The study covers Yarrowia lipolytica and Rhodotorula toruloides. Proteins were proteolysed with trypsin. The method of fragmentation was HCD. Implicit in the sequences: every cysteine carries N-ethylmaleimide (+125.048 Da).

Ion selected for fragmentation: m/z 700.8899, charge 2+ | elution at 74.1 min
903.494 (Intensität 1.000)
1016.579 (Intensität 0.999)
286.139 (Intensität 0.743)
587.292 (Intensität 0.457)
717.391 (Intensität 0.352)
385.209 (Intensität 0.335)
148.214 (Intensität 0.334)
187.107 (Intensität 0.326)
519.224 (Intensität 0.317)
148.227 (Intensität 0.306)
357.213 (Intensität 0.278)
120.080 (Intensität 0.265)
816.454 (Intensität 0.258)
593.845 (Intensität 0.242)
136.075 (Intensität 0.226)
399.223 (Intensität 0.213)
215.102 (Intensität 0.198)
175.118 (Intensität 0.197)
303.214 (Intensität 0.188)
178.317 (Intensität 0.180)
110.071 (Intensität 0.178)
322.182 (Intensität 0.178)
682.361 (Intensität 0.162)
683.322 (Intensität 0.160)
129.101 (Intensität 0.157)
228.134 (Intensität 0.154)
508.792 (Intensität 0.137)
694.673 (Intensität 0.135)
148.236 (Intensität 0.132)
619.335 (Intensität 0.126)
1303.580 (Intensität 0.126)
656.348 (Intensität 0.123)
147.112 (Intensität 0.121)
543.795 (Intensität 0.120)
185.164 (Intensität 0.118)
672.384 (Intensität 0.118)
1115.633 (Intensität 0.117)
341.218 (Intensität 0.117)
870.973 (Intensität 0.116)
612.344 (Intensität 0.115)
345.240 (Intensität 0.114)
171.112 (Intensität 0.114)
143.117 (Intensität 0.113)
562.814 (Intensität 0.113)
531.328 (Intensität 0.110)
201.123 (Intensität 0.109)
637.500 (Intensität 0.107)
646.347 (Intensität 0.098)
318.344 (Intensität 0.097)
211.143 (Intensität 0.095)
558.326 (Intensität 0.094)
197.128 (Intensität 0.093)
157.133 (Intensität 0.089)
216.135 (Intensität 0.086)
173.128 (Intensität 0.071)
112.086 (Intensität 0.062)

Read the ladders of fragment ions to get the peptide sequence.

The precursor's neutral mass is 1399.765 Da, given m/z 700.8899 and charge 2+.

y series, C-terminal end first, starting from the mass of water plus a proton (19.018):
y1 147.112: +128.094 = K
y2 303.214: +156.102 = R
y4 531.328: +228.114 = a gap (could be D + L/I, or E + V, in either order)
y5 646.347: +115.019 = D
y6 717.391: +71.044 = A
y7 816.454: +99.063 = V
y8 903.494: +87.040 = S
y9 1016.579: +113.085 = L/I
y10 1115.633: +99.054 = V
Beyond the last y ion, up to the whole peptide (MH+): 285.14 = a gap (could be E + R, or V + W, in either order)

Beginning at a proton (1.007), read the b ions from the N-terminus:
b2 215.102: +214.095 = a gap (could be D + V, in either order)
b3 286.139: +71.037 = A
b4 385.209: +99.070 = V

These steps get as far as [gap 214.095]AVLSVAD[gap 228.114]RK, leaving the gaps open. Each L may be isoleucine.

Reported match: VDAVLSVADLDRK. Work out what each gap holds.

The gap of 214.095 is VD, calculated 214.095.
The gap of 228.114 is LD, calculated 228.111.
Total: 1399.767 Da calculated, 1399.765 Da from the precursor.

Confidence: 99%
Fragment ions:
y8+	903.494
y9+	1016.579
b3+	286.139
y6+	717.391
b4+	385.209
a2+	187.107
a4+	357.213
y7+	816.454
y11++	593.845
internal DAVL	399.223
b2+	215.102
y2+	303.214
y1-H2O+	129.101
y9++	508.792
b12-NH3++	619.335
y1+	147.112
y10+	1115.633
internal AV	171.112
internal AV-CO	143.117
y4+	531.328
internal LS	201.123
y5+	646.347
y10++	558.326
internal LS-CO	173.128
imm(R-NH3)	112.086